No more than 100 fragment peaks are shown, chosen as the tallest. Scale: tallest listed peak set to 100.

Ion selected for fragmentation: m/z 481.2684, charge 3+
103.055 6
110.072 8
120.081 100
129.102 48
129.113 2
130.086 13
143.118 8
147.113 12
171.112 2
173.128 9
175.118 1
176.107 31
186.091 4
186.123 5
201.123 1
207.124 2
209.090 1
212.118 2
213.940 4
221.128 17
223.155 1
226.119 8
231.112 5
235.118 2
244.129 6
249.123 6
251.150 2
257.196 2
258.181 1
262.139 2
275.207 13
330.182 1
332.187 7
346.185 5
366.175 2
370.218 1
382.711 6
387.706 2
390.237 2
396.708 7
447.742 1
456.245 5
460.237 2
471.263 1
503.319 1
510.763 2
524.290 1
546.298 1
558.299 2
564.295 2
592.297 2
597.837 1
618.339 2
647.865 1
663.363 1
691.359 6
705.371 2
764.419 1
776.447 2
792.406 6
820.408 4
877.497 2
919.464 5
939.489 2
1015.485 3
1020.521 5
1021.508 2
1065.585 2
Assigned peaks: 147.113 = y1 | 275.207 = y2 | 390.237 = y3 | 503.319 = y4 | 647.865 = y11^2 | 249.123 = b2 | 618.339 = b5 | 705.371 = b6 | 939.489 = b8 | 129.102 = y1-H2O | 130.086 = y1-NH3 | 257.196 = y2-H2O | 258.181 = y2-NH3 | 231.112 = b2-H2O | 330.182 = b3-H2O | 221.128 = a2 | 173.128 = int. TV-CO | 201.123 = int. TV | 207.124 = int. PH-CO | 223.155 = int. HI-CO | 235.118 = int. PH | 244.129 = int. DK | 251.150 = int. HI | 366.175 = int. HID | 370.218 = int. VNR | 110.072 = imm(H) | 120.081 = imm(F) | 129.113 = imm(R)
Top candidate: FTVNRSPHIDKK
Confidence in the match: very high, 99%
Mods: none | Intensity explained: 62% | Bond coverage: 8 of 11 | From protein: Small ribosomal subunit protein uS10 (rpsJ, A0A1I7NCV4) | Residues: 49-60 | Residues whose order the peaks leave open: V3-R5, P7-H8

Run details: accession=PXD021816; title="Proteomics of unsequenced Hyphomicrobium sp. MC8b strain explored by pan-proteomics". Sampled organism(s): Hyphomicrobium sp. MC8b. Recorded for this sample: strain: MC8b; material: cells; medium: mineral minimal medium; time: exponential phase; genome: PRJEB40967. The peptides come from proteins digested with trypsin. Acquired on Q Exactive HF.